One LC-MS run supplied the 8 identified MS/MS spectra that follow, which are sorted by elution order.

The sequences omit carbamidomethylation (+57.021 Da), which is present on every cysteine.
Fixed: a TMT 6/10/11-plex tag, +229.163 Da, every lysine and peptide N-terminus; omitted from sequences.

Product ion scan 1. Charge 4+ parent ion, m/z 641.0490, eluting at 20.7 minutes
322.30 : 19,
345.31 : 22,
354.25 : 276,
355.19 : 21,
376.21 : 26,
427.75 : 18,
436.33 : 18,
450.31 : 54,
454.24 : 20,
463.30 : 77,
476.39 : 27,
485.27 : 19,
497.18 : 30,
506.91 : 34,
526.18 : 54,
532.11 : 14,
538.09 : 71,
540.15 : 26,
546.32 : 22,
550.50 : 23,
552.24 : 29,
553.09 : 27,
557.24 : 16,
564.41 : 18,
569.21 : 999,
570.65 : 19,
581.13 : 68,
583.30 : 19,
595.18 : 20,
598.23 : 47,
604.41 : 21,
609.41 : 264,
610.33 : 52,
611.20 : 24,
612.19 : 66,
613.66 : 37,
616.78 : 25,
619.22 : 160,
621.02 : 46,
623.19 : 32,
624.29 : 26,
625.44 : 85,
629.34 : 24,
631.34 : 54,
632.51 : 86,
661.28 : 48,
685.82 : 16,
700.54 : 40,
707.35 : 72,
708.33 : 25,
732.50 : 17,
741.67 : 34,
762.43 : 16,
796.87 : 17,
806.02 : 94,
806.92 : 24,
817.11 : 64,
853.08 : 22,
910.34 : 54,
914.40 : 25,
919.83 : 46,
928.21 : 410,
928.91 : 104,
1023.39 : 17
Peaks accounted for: y1+ +K = 376.21, y2+ +S = 463.30, y4+ +PM(+15.99) = 707.35, y4++ = 354.25, y8++ = 609.41, y12++ = 853.08, y12+++ = 569.21, b2+ +SH = 454.24, b11++ = 806.02, b13++ +PF = 928.21, b13+++ = 619.22, y4+ isotope = 708.33
Best match: SHENCNQNMHEPFPM(+15.99)SK
P(correct): 99%
PTMs: oxidation on M15; Molecular formula: C101[13C]8H167N29[15N]2O34S3; From protein: Serine/threonine-protein kinase 3 (STK3, Q13188); Location: 406-422

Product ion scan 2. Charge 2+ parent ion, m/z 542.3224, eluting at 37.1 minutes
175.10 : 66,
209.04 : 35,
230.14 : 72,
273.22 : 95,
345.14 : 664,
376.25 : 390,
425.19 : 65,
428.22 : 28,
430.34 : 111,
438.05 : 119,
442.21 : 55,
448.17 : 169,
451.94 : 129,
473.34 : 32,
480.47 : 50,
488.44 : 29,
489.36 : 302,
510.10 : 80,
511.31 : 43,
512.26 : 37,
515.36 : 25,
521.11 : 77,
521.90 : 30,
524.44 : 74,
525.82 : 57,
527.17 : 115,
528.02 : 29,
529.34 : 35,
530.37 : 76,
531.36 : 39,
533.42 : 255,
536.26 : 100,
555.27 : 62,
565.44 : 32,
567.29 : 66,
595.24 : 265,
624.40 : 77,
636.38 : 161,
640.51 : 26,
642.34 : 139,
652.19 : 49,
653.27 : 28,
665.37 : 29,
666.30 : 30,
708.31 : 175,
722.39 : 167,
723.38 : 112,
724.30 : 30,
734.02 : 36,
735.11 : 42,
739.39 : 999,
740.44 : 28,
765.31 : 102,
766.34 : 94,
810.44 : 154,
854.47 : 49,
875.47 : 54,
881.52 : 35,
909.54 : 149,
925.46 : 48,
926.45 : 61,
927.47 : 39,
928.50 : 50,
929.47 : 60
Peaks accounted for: y1+ +R = 175.10, y5+ = 529.34, y7+ +PL = 739.39, b3+ +DPL = 555.27, b6+ +SPA = 810.44, b7+ +V = 909.54, y7-NH3+ = 722.39, a3+ = 527.17, a7+ = 881.52, y3+ or b1+ = 345.14, y6+ or b4+ = 642.34, precursor-H2O++ = 533.42, y7+ isotope = 740.44
Best match: DPLSPAVR
P(correct): 99%
PTMs: only the fixed ones; Molecular formula: C45[13C]4H83N12[15N]O14; From protein: Mitochondrial fission regulator 2 (MTFR2, Q6P444); Location: 116-123

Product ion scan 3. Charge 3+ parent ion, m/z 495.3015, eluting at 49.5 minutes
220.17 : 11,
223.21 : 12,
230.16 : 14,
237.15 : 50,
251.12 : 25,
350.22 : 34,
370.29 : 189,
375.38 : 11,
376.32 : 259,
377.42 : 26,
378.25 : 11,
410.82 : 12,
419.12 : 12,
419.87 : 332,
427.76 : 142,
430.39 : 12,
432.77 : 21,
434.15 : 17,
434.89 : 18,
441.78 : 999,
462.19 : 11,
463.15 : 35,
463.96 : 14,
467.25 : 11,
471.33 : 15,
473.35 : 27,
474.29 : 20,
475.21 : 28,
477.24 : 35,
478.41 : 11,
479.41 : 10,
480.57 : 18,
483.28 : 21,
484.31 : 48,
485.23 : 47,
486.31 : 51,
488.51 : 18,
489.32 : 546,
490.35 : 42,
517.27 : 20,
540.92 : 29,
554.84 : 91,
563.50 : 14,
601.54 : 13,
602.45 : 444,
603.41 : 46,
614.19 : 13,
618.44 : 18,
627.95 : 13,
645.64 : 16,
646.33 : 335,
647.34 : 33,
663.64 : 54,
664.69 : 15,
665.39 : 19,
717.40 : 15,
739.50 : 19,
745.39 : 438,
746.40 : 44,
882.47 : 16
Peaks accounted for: y1+ +K = 376.32, y3+ +LI = 602.45, y4++ +H = 370.29, y5++ +V = 419.87, y6++ +E = 484.31, b3+ +ESA = 517.27, b4+ +E = 646.33, b5+ +V = 745.39, b6++ +H = 441.78, b6-H2O++ = 432.77, y2+ or a3+ = 489.32, y1+ isotope = 377.42, y3+ isotope = 603.41, b4+ isotope = 647.34, b5+ isotope = 746.40
Best match: ESAEVHLIK
P(correct): 99%
PTMs: only the fixed ones; Molecular formula: C61[13C]8H116N14[15N]2O19; From protein: Coiled-coil domain-containing protein 92 (CCDC92, Q53HC0); Location: 251-259

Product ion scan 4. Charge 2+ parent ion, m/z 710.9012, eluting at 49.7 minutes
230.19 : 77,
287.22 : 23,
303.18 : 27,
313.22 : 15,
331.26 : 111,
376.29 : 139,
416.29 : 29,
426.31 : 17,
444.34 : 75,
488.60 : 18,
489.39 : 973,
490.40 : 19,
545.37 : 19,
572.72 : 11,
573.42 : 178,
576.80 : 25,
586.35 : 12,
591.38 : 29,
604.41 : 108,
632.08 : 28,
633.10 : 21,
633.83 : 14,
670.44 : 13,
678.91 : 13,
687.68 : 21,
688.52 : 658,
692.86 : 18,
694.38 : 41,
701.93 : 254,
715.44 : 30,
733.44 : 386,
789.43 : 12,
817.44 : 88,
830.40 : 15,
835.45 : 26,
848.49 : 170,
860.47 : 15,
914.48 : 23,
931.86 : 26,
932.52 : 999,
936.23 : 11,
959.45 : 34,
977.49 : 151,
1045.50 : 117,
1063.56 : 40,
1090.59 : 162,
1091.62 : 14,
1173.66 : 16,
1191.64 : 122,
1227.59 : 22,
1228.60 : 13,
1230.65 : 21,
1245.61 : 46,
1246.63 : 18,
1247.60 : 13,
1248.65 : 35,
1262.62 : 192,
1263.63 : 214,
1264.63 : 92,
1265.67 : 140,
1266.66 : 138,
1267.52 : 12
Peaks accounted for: y1+ +K = 376.29, y2+ +L = 489.39, y3+ +D = 604.41, y4+ +E = 733.44, y5+ +D = 848.49, y6+ +E = 977.49, y7+ +I = 1090.59, b1+ +T = 331.26, b2+ +I = 444.34, b3+ +E = 573.42, b4+ +D = 688.52, b5+ +E = 817.44, b6+ +D = 932.52, b7+ +L = 1045.50, y4-H2O+ = 715.44, y6-H2O+ = 959.45, b2-H2O+ = 426.31, b6-H2O+ = 914.48, a1+ = 303.18, a2+ = 416.29, a3+ = 545.37, precursor-H2O++ = 701.93, y2+ isotope = 490.40, y7+ isotope = 1091.62
Best match: TIEDEDLK
P(correct): 99%
PTMs: only the fixed ones; Molecular formula: C56[13C]8H107N11[15N]2O22; From protein: Protein phosphatase 1H (PPM1H, Q9ULR3); Location: 362-369

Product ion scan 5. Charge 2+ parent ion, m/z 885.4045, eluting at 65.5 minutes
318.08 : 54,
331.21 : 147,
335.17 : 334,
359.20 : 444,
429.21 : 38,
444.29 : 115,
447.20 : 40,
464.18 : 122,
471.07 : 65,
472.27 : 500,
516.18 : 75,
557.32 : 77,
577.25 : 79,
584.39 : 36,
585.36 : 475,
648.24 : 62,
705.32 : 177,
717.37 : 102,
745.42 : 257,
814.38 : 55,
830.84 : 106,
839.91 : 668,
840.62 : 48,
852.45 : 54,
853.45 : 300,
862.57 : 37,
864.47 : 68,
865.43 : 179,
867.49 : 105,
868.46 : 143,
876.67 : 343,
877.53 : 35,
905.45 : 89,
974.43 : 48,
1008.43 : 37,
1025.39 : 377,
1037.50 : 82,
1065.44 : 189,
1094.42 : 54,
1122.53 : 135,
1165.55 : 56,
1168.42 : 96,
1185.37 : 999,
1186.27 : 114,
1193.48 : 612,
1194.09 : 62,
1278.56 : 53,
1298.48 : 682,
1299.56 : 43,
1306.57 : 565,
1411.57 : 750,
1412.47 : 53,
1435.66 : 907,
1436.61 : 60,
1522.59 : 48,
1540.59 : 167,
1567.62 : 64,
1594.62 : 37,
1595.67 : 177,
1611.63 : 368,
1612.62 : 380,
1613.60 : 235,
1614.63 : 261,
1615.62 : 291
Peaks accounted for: y2+ +CR = 335.17, y3+ +E = 464.18, y4+ +I = 577.25, y5+ +A = 648.24, y6+ +G = 705.32, y7+ +C = 865.43, y8+ +C = 1025.39, y9+ +C = 1185.37, y10+ +L = 1298.48, y11+ +L = 1411.57, b1+ +E = 359.20, b2+ +L = 472.27, b3+ +L = 585.36, b4+ +C = 745.42, b5+ +C = 905.45, b6+ +C = 1065.44, b7+ +G = 1122.53, b8+ +A = 1193.48, b9+ +I = 1306.57, b10+ +E = 1435.66, b11+ +C = 1595.67, y2-NH3+ = 318.08, y3-NH3+ = 447.20, y8-NH3+ = 1008.43, y9-NH3+ = 1168.42, a1+ = 331.21, a2+ = 444.29, a3+ = 557.32, a4+ = 717.37, a6+ = 1037.50, a7+ = 1094.42, a8+ = 1165.55, a9+ = 1278.56, a11+ = 1567.62, precursor-H2O++ = 876.67, y9+ isotope = 1186.27, y10+ isotope = 1299.56, y11+ isotope = 1412.47, b10+ isotope = 1436.61
Best match: ELLCCCGAIECR
P(correct): 99%
PTMs: only the fixed ones; Molecular formula: C67[13C]4H121N20[15N]O23S4; From protein: Histone-lysine N-methyltransferase SETDB1 (SETDB1, Q15047); Location: 1276-1287

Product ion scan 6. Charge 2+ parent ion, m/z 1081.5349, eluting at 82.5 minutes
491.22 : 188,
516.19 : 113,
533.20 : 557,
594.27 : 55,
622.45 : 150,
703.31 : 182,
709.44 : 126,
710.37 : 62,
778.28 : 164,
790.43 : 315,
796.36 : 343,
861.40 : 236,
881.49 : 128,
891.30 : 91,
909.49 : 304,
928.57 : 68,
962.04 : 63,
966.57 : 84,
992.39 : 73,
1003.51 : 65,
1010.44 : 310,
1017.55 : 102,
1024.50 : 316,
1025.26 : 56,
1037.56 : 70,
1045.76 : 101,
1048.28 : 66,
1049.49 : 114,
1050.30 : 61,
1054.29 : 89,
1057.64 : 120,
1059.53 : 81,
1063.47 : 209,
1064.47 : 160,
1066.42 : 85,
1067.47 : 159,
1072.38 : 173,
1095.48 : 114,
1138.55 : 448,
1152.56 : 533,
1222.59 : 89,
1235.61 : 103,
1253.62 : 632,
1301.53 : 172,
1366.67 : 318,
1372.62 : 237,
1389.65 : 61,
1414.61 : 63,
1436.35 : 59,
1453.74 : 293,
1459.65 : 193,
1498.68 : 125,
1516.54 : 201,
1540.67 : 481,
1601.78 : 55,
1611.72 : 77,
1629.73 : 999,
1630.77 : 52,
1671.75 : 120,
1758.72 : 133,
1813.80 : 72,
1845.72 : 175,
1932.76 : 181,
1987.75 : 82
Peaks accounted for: y5+ = 533.20, y7+ +GI = 703.31, y8+ +S = 790.43, y9+ +A = 861.40, y10+ +Y = 1024.50, y11+ +A = 1095.48, y12+ +G = 1152.56, y13+ +T = 1253.62, y14+ +L = 1366.67, y15+ +S = 1453.74, y16+ +S = 1540.67, y17+ +M = 1671.75, y18+ +S = 1758.72, y19+ +S = 1845.72, b3+ +SSS = 491.22, b4+ +M = 622.45, b5+ +S = 709.44, b6+ +S = 796.36, b7+ +L = 909.49, b8+ +T = 1010.44, b9+ +G = 1067.47, b10+ +A = 1138.55, b11+ +Y = 1301.53, b12+ +A = 1372.62, b13+ +S = 1459.65, b14+ +G = 1516.54, b15+ +I = 1629.73, b17+ +PS = 1813.80, y5-NH3+ = 516.19, y13-H2O+ = 1235.61, b6-H2O+ = 778.28, b7-H2O+ = 891.30, b8-H2O+ = 992.39, b9-H2O+ = 1049.49, b14-H2O+ = 1498.68, b15-H2O+ = 1611.72, a4+ = 594.27, a7+ = 881.49, a15+ = 1601.78, precursor-H2O++ = 1072.38, b5+ isotope = 710.37, b9-H2O+ isotope = 1050.30, b15+ isotope = 1630.77
Best match: SSSMSSLTGAYASGIPSSSR
P(correct): 99%
PTMs: only the fixed ones; Molecular formula: C86[13C]4H149N24[15N]O34S; From protein: Nuclear envelope pore membrane protein POM 121 (POM121, Q96HA1); Location: 391-410

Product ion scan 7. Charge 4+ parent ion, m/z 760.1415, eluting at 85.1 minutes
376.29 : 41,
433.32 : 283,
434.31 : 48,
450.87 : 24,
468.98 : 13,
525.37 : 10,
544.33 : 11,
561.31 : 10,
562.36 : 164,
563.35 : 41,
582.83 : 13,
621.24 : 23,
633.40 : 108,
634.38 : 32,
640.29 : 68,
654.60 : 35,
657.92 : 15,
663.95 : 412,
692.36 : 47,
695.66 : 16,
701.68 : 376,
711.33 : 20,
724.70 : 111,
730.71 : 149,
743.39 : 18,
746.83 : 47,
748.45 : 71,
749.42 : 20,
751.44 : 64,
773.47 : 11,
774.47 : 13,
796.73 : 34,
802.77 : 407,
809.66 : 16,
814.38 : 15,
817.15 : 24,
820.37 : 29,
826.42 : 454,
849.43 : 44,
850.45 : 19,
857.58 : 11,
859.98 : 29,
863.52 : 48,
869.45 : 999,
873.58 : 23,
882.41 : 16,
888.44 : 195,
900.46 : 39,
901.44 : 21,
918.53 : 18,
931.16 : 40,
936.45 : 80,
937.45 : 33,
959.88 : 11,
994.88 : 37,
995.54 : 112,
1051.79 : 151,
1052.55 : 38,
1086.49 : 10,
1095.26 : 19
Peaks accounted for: y1+ +K = 376.29, y2+ +G = 433.32, y3+ +E = 562.36, y4+ +A = 633.40, y5+ +D = 748.45, y6+ +T = 849.43, y7+ +S = 936.45, b14++ = 873.58, b15++ +D = 931.16, b17+++ +GA = 663.95, b18++ +I = 1051.79, b18+++ = 701.68, b19+++ +S = 730.71, b22+++ +TDA = 826.42, b23+++ +E = 869.45, b24+++ +G = 888.44, b19-H2O+++ or b19-NH3+++ = 724.70, b21+++ or y21+++ = 802.77, y2+ isotope = 434.31, y3+ isotope = 563.35, y4+ isotope = 634.38, y5+ isotope = 749.42, y6+ isotope = 850.45, y7+ isotope = 937.45
Best match: GCALADHLLHTQAQDGAISTDAEGK
P(correct): 99%
PTMs: only the fixed ones; Molecular formula: C122[13C]8H211N35[15N]2O44S; From protein: Tripeptidyl-peptidase 2 (TPP2, P29144); Location: 1128-1152

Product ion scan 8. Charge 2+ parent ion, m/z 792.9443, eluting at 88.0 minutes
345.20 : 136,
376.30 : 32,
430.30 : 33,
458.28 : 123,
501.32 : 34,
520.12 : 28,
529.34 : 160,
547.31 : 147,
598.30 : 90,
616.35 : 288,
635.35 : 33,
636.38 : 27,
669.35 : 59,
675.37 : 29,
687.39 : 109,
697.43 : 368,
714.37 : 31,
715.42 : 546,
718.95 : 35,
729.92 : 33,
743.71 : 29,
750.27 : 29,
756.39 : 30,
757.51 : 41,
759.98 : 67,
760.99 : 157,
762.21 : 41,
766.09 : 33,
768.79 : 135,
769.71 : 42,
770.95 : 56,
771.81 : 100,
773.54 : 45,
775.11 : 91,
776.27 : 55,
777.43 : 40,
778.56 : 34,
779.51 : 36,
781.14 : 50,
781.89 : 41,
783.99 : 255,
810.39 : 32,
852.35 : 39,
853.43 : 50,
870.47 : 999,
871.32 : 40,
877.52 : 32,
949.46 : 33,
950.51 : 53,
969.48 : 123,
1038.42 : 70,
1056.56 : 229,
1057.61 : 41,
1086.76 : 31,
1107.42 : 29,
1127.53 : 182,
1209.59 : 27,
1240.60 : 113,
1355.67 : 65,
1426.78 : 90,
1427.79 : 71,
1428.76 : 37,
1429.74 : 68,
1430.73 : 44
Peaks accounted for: y5+ = 547.31, y7+ +PE = 773.54, y8+ +P = 870.47, y9+ +V = 969.48, y10+ +S = 1056.56, y11+ +A = 1127.53, y12+ +L = 1240.60, b1+ +D = 345.20, b2+ +L = 458.28, b3+ +A = 529.34, b4+ +S = 616.35, b5+ +V = 715.42, y7-NH3+ = 756.39, y8-H2O+ = 852.35, y8-NH3+ = 853.43, b4-H2O+ = 598.30, b5-H2O+ = 697.43, a2+ = 430.30, a3+ = 501.32, a5+ = 687.39, precursor-H2O++ = 783.99, y8+ isotope = 871.32, y10+ isotope = 1057.61
Best match: DLASVPPELTASR
P(correct): 99%
PTMs: only the fixed ones; Molecular formula: C66[13C]4H118N17[15N]O23; From protein: Segment polarity protein dishevelled homolog DVL-3 (DVL3, Q92997); Location: 686-698

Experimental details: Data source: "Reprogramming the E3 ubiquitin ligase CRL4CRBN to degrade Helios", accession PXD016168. The sample was sourced from Homo sapiens. Sample details: run type: fraction series; strain: Jurkat; material: cells; health: T-cell acute lymphoblastic leukemia cell line; time: 4 hours; tmt channels: vehicle (DMSO) x3, ALV1 1 µM, ALV2 1 µM; fraction: 2. Enzymatic digestion was performed using trypsin. The measurements used Orbitrap Fusion Lumos as the mass spectrometer and CID for fragmentation. Fragment m/z values are accurate only to about 0.5.